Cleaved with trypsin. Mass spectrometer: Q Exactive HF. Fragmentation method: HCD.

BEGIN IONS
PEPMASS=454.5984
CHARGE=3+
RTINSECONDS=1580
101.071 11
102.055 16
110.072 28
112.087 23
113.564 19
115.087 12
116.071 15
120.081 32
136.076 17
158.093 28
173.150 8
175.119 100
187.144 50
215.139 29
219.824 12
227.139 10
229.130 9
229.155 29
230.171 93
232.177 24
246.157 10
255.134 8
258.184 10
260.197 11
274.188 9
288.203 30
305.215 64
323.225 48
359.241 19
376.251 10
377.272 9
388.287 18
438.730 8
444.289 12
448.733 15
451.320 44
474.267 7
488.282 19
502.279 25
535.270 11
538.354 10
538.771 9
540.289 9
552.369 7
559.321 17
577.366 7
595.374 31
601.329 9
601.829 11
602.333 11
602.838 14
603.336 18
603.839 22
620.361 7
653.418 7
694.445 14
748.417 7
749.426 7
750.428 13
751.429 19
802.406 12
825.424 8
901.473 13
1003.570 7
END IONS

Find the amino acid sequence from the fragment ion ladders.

With m/z 454.5984 and charge 3+, the precursor has a neutral mass of 1360.773 Da.

y series read C-terminus first; origin at water plus a proton (19.018):
y1 175.119: +156.101 = R
y2 246.157: +71.038 = A
y3 359.241: +113.084 = L/I
y4 488.282: +129.041 = E
y5 559.321: +71.039 = A
y7 802.406: +243.085 = a gap, perhaps D + Q, or E + N, or G + W
y8 901.473: +99.067 = V
Delta (MH+ - last y): 460.31 = R with the terminal +304.21

Putting the steps together: [TMTpro]-RV[243.085]AELAR. This is not a full sequence. L stands for leucine or isoleucine, which have the same mass.

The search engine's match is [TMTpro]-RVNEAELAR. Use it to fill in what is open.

Gap 243.085 -> NE (243.086)
Peptide mass: 1360.775 Da (calculated).

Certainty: very strong
Peak assignments: 102.055: immonium E | 112.087: immonium R-NH3 | 158.093: y1-NH3 | 175.119: y1 | 229.130: y2-NH3 | 246.157: y2 | 305.215: tag ion | 359.241: y3 | 488.282: y4 | 502.279: b6++ | 559.321: y5 | 802.406: y7 | 901.473: y8